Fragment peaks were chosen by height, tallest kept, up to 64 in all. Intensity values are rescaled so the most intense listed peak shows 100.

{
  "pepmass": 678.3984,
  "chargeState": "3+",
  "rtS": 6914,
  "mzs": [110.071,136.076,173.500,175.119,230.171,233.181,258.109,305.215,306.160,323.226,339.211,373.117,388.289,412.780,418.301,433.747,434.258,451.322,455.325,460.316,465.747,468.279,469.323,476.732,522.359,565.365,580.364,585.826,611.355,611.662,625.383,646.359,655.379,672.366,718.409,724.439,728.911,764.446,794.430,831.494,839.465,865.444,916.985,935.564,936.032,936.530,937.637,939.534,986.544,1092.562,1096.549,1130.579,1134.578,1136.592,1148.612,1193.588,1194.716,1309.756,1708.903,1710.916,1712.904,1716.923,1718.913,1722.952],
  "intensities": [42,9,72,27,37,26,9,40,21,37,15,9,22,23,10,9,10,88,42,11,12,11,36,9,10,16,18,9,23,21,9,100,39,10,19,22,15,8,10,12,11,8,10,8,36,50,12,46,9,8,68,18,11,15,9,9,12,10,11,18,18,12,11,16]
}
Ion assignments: [(305.215, "whole tag"), (373.117, "int. PC(+57.02)D"), (412.780, "b2²⁺"), (451.322, "y1"), (460.316, "b3-H2O²⁺"), (469.323, "b3²⁺"), (611.355, "y2"), (655.379, "b6²⁺"), (724.439, "y3"), (839.465, "y4"), (937.637, "b3"), (1096.549, "y6"), (1194.716, "b5"), (1309.756, "b6")]
Proposed sequence: (+304.21)-K(+304.21)SLPC(+57.02)DIC(+57.02)K(+304.21)
Confidence in the match: 99%
Modifications: a TMTpro tag on the N-terminus, a TMTpro tag on K1, carbamidomethylation on C5, carbamidomethylation on C8 and a TMTpro tag on K9; Chemical formula: C70[13C]21H156N16[15N]6O24S2; Precursor error: +5.1 ppm; Intensity explained: 29%; Bond coverage: 6 of 8; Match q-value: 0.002; Peptide ends: one end was not made by the enzyme

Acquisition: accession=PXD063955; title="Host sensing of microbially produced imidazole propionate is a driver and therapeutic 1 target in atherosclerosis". Origin (species): Mus musculus. Cleaved with trypsin. Tandem mass spectra were obtained on Orbitrap Fusion by means of HCD fragmentation.